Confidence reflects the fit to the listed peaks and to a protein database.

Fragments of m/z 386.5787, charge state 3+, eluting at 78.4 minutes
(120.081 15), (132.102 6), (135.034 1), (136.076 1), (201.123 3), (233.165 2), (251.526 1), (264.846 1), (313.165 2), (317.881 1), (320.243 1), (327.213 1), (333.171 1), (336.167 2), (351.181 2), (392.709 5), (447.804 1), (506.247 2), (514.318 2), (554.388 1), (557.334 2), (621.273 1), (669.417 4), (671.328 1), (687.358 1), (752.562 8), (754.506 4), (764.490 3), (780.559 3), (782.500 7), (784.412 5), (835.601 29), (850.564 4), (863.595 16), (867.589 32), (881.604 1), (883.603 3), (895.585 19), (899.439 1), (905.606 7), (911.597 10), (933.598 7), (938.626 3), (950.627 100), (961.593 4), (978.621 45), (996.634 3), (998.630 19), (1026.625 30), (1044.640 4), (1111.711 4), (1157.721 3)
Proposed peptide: DIRRKLLML
Confidence: 98%
Modified residues: none; Molecular formula: C51H96N16O12S; Explained intensity: 30%; Cleavages seen: 4 of 8; From protein: Serine-protein kinase ATM (ATM, Q13315); Location: 922-930; Measured neutral mass: 1156.714 Da
Fragment annotation:
* 132.102 = y1
* 201.123 = a2
* 669.417 = b5
* 754.506 = a6
* 764.490 = b6-H2O
* 782.500 = b6
* 867.589 = a7
* 895.585 = b7
* 998.630 = a8
* 1026.625 = b8
* 1157.721 = p

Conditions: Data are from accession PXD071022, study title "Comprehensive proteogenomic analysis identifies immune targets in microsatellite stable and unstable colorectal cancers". The sample was obtained from Homo sapiens. Sample conditions: material: primary tumor tissue (colon); clinical group: colorectal signet ring cell carcinoma; extract: HLA class I peptides (W6/32 immunoprecipitation). Sample preparation did not include digestion with a protease. Spectrometer: Orbitrap Ascend.